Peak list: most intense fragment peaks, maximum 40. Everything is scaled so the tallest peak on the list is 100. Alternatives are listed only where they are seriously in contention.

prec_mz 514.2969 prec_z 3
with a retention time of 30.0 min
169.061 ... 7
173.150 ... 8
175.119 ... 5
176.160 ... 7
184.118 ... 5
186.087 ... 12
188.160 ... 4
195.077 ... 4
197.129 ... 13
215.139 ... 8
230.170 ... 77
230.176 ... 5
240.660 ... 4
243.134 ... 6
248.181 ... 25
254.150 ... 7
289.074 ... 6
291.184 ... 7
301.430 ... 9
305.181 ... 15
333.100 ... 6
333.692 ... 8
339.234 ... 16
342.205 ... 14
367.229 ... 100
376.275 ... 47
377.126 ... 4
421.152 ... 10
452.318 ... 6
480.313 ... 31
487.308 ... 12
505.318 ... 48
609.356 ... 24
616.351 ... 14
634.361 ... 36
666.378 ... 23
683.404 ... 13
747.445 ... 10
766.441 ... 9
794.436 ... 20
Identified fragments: 367.229 -> b1, 230.170 -> whole tag, 505.318 -> y2, 376.275 -> y1, 634.361 -> y3, 480.313 -> b2, 609.356 -> b3, 666.378 -> b4, 794.436 -> b5, 339.234 -> a1, 305.181 -> b3(2+), 616.351 -> y3-H2O, 487.308 -> y2-H2O, 186.087 -> internal GQ, 747.445 -> y4, 766.441 -> a5, 215.139 -> internal LE-CO, 333.692 -> b4(2+), 243.134 -> internal LE, 452.318 -> a2, 184.118 -> b1(2+), 240.660 -> b2(2+)
Plausible peptides: {"(tmt)-HLEGQLEEK(tmt)": "99%"}
PTMs: a TMT 6/10/11-plex tag on the N-terminus and a TMT 6/10/11-plex tag on K9 | Chemical formula: C62[13C]8H115N15[15N]2O21 | Theoretical neutral mass: 1539.8663 Da | Precursor mass error: +1.7 ppm | Matched intensity: 77% | Species: Mus musculus | Precursor neutral mass: 1539.869 Da | Stretches of unproven order: none

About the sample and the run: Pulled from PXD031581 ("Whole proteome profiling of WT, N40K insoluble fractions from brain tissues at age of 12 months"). Sample organism: Mus musculus. Recorded for this sample: run type: fraction series; material: hippocampus; time: 12 months of age; extract: RIPA-insoluble fraction (8 M urea, 2% SDS); tmt mix: wild type and N40K transgenic; fraction: 30. Proteolysis was carried out with trypsin. MS/MS on Q Exactive HF, fragmentation by HCD.